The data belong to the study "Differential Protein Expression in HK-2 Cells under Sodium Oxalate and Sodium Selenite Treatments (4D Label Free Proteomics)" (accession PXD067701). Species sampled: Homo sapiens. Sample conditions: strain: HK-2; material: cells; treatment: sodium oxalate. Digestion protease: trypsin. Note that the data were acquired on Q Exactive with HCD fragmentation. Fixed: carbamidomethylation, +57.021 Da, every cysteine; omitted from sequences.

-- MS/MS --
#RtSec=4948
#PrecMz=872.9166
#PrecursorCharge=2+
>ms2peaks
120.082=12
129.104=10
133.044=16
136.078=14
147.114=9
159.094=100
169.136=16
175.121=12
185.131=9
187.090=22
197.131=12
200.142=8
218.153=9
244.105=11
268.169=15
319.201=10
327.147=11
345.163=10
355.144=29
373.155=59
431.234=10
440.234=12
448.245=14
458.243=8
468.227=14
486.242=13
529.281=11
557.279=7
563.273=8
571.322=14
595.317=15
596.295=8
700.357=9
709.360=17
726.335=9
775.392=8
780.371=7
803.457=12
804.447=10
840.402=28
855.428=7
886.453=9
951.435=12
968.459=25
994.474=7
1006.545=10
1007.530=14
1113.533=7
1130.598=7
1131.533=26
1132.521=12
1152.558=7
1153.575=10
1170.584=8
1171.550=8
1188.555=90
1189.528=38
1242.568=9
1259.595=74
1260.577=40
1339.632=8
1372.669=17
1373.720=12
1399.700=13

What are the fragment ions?
- 159.094: imm(W)
- 1188.555: y10
- 1259.595: y11
- 373.155: b3
- 355.144: b3-H2O
- 840.402: y7
- 1131.533: y9
- 968.459: y8
- 1372.669: y12
- 709.360: y6
- 595.317: y5
- 448.245: y4
- 136.078: imm(Y)
- 468.227: b4-H2O
- 486.242: b4
- 951.435: y8-NH3
- 120.082: imm(F)
- 529.281: a5
- 319.201: y3
- 129.104: y1-H2O
- 345.163: a3
- 147.114: y1
- 185.131: internal-LA
- 218.153: y2
- 1242.568: y11-NH3
- 458.243: a4
- 596.295: b6-H2O
- 200.142: y2-H2O
- 557.279: b5

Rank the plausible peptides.
EGWLAGYQMNFETAK (confident, 99%)

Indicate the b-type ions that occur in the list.
b3, b4 and b5.

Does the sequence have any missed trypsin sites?
It has none.